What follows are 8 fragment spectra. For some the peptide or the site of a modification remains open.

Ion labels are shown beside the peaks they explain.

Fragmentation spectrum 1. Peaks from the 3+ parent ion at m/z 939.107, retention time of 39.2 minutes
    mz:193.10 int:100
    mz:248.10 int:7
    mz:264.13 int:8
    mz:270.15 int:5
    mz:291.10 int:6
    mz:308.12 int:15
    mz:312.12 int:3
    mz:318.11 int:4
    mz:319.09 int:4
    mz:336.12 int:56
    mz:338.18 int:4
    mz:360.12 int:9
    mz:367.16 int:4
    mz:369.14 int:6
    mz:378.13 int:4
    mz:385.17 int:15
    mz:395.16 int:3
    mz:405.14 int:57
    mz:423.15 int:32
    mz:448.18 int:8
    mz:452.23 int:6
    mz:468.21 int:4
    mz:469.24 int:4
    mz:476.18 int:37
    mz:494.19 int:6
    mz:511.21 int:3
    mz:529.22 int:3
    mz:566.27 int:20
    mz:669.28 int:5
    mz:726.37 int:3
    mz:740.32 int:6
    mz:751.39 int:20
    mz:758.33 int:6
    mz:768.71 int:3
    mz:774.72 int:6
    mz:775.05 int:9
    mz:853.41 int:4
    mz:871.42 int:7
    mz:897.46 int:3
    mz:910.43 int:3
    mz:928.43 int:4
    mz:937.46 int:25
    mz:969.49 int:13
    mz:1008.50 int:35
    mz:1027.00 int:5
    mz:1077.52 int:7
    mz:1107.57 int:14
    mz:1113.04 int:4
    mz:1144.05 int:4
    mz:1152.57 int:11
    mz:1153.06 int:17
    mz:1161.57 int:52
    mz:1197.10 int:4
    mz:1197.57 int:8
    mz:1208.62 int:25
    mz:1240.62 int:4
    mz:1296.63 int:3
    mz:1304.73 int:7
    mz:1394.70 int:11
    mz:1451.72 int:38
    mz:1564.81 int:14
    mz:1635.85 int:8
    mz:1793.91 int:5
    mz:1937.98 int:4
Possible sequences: unknown
Measured neutral mass: 2814.299 Da

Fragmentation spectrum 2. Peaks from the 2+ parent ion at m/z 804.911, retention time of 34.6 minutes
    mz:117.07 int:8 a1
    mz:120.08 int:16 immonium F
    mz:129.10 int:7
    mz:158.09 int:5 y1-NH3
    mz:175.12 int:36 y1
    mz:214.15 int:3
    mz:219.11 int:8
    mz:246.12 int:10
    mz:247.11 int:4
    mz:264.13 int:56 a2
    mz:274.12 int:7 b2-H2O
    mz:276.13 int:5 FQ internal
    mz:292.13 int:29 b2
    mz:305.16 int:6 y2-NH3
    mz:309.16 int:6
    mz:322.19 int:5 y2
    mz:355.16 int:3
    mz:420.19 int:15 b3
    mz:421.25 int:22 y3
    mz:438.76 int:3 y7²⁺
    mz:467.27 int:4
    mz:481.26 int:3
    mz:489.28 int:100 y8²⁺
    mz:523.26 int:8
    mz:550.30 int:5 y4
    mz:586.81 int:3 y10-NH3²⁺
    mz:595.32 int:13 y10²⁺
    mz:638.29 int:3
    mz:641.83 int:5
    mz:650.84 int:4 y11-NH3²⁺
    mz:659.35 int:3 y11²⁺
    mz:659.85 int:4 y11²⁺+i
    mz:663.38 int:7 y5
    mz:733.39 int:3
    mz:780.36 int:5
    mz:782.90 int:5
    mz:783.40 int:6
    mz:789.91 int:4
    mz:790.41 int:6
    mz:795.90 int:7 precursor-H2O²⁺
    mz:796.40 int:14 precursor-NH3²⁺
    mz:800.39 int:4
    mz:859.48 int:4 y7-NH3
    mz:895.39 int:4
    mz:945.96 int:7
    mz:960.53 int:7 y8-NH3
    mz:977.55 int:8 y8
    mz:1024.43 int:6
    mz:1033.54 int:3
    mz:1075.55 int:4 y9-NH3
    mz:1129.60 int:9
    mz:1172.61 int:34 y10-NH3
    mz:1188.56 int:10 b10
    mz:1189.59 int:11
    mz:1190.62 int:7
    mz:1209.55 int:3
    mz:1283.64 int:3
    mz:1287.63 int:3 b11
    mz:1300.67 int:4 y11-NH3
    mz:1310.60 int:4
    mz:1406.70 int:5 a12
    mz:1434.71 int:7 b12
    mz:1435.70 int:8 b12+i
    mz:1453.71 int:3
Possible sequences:
#1 (+57.02)-SFQPDTGRIEVFR - moderate, 75%
Measured neutral mass: 1607.807 Da

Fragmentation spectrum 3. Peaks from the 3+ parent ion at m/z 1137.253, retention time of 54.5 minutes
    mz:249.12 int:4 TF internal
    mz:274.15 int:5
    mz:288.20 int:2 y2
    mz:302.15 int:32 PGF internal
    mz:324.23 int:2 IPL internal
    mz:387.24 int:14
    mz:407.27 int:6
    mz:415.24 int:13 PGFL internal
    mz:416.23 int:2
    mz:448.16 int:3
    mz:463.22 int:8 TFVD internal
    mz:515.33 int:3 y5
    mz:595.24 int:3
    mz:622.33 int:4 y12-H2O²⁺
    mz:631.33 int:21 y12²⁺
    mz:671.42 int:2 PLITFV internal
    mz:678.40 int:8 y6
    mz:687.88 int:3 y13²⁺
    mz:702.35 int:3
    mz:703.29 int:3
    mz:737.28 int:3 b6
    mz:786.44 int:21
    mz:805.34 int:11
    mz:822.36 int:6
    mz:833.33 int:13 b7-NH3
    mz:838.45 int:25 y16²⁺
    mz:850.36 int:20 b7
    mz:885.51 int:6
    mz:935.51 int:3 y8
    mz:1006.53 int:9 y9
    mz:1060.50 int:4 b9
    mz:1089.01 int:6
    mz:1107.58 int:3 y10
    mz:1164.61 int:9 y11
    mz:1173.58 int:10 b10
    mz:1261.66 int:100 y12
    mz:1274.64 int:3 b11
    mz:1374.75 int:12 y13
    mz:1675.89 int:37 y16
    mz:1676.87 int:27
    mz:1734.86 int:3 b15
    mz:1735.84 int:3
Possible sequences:
#1 FC(+57.02)D(-18.01)AFNIPLITFVDVPGFLPGTAQEYGGIIR - moderate, 80%
Measured neutral mass: 3408.737 Da

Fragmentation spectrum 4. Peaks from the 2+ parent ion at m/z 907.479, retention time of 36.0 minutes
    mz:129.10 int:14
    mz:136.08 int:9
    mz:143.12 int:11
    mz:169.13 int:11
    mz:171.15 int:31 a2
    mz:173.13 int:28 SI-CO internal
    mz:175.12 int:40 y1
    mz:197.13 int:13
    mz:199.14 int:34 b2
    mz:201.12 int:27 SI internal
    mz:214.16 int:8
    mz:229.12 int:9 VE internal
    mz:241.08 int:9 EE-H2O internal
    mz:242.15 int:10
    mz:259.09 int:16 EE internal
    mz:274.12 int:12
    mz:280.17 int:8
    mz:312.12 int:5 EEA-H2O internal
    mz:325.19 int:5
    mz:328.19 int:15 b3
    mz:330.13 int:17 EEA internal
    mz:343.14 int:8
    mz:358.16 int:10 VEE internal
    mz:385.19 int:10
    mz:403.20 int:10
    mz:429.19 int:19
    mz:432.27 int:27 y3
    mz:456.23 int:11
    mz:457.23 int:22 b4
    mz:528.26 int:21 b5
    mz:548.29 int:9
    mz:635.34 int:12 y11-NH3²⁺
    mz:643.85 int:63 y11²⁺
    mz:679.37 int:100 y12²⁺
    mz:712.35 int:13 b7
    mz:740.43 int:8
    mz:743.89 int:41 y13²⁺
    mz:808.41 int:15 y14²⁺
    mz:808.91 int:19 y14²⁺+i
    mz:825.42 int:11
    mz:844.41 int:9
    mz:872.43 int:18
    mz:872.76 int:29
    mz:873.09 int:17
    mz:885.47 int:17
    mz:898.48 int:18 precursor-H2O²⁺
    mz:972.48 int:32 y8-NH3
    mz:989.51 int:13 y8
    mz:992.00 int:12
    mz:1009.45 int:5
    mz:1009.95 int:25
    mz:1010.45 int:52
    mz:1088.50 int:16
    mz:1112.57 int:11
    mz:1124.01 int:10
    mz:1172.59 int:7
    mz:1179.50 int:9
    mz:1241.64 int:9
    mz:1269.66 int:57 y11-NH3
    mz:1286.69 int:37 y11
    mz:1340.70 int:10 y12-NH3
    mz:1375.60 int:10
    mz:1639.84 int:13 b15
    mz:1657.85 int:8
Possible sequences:
#1 VVEEAPSIFLD(-18.01)AETRR - moderate, 80%
#2 VVEEAPSIFLDAE(-18.01)TRR - very low, 5%
The peaks do not settle the modification site.
Measured neutral mass: 1812.943 Da

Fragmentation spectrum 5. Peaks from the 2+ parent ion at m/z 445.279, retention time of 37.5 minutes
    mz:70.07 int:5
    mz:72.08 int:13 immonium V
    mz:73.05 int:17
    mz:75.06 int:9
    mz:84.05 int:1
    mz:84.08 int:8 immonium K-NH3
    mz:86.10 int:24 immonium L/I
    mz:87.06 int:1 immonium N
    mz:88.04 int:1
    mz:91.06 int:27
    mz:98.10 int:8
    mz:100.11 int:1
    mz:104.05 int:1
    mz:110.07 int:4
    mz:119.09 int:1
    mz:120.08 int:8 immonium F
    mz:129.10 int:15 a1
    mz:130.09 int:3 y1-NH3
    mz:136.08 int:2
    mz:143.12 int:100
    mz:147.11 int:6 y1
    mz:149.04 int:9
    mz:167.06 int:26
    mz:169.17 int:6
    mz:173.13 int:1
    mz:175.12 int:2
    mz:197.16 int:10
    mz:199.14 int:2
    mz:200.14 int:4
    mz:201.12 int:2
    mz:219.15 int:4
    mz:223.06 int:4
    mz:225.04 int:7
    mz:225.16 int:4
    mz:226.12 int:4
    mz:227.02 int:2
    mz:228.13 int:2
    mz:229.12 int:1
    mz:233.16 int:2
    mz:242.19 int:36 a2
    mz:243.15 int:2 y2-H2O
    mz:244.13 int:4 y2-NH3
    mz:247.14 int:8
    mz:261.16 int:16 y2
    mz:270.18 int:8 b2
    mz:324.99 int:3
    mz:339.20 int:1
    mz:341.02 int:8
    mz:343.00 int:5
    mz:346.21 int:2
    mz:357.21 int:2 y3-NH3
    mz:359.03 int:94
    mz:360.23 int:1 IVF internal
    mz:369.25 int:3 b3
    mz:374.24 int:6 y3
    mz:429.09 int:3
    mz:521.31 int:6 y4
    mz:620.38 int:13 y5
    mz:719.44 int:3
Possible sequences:
#1 (+57.02)-VIVFLNK - moderate, 75%
Measured neutral mass: 888.543 Da

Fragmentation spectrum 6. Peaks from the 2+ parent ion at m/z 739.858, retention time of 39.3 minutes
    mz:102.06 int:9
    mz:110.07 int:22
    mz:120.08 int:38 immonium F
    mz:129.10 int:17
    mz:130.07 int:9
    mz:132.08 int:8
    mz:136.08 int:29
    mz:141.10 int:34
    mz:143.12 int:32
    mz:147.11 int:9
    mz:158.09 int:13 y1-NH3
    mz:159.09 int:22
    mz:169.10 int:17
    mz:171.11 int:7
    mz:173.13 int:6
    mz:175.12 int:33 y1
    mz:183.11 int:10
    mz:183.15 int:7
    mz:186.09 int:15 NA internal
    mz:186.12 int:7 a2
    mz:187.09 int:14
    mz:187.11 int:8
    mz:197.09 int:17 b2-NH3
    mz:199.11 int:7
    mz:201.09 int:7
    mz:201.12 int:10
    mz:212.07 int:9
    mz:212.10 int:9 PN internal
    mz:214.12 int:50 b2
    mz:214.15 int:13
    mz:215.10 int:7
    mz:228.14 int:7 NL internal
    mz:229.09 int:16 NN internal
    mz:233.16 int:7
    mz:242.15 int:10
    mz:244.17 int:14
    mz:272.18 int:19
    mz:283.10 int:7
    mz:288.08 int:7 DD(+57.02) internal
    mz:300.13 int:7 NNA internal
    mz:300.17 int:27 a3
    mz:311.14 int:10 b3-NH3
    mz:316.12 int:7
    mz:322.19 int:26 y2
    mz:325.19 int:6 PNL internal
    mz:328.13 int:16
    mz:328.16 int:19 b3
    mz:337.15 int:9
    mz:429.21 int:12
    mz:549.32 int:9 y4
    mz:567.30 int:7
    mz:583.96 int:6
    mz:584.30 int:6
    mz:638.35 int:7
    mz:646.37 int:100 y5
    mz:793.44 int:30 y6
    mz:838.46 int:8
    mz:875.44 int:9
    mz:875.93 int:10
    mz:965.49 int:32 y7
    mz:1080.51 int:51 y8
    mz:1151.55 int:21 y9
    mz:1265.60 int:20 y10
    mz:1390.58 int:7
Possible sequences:
#1 VNNADD(+57.02)FPNLFR - moderate, 75%
Measured neutral mass: 1477.701 Da

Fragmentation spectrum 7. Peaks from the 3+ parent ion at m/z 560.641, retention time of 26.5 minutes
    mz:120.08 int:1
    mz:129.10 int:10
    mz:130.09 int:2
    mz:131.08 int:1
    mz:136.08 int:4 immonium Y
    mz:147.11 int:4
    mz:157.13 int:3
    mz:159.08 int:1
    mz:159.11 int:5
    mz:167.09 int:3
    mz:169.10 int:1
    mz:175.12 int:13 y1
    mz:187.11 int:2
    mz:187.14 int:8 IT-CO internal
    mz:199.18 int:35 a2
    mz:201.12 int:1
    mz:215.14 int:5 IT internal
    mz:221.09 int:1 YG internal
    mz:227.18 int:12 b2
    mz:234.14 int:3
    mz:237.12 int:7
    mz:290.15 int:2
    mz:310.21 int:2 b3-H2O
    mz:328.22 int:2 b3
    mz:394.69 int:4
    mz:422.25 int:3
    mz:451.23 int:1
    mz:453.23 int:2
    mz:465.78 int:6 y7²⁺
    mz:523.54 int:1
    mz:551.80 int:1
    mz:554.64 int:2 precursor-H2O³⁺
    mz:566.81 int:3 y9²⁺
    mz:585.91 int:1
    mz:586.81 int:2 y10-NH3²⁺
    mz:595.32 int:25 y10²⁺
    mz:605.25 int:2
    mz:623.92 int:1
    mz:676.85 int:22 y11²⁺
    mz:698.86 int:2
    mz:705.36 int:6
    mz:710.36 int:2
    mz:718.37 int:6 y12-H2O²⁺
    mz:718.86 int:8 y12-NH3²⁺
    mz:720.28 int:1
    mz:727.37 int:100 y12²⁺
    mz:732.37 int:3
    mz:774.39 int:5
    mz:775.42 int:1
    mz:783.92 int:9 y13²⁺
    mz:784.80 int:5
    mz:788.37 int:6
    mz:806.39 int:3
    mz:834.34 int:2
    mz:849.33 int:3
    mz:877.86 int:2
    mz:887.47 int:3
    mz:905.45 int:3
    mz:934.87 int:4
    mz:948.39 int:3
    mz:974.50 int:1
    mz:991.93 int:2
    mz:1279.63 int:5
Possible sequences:
#1 LITYGSDRTE(+57.02)ALKR - very low, 35%
#2 LITYGSDRTEALK(+57.02)R - very low, 35%
The peaks do not settle the modification site.
Measured neutral mass: 1678.901 Da

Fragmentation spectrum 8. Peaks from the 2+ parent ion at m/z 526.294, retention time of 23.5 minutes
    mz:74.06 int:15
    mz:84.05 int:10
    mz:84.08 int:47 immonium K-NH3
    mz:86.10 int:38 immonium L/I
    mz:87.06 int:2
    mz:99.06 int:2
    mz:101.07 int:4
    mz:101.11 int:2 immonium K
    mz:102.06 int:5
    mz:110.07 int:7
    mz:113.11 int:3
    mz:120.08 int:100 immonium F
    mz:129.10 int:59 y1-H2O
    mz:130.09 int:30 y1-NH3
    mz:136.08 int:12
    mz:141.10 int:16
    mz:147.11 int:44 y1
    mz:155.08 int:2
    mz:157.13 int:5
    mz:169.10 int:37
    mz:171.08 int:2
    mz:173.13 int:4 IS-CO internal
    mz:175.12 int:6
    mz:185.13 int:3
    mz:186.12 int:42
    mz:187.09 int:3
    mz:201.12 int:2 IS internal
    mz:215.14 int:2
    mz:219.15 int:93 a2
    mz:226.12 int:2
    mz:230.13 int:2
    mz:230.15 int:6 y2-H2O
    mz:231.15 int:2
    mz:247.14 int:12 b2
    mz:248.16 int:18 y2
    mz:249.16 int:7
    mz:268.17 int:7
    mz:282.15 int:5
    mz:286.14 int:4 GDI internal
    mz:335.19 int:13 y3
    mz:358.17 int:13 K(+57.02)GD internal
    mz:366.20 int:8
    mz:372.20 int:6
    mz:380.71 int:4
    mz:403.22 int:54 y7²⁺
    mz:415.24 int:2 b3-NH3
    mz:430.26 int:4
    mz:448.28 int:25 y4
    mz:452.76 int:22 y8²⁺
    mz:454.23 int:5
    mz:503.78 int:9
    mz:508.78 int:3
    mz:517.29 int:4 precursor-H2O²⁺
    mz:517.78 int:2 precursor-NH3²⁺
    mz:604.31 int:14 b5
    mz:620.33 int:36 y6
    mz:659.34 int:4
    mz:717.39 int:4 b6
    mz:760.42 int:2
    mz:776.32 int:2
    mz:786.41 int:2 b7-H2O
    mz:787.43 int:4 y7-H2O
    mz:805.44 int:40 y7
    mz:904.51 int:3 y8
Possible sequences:
#1 FVK(+57.02)GDISTK - moderate, 70%
Measured neutral mass: 1050.573 Da

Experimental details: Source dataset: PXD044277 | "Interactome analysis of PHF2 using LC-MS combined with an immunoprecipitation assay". Origin (species): Homo sapiens. HepG2 cells transfected with Flag/SBP-PHF2; anti-Flag or streptavidin affinity pull-down; SDS-PAGE, in-gel reduction, alkylation and trypsin digestion; nanoLC (Easy nLC-1000) Q Exactive, data-dependent top-20 MS/MS, 70 min gradient. The sample: strain: HepG2; material: cells; genotype: overexpression of Flag/SBP-tagged PHF2; extract: streptavidin affinity pull-down; treatment: bait: Flag/SBP-PHF2. Enzymatic digestion was performed using trypsin. Note that the data were acquired on Q Exactive with HCD fragmentation.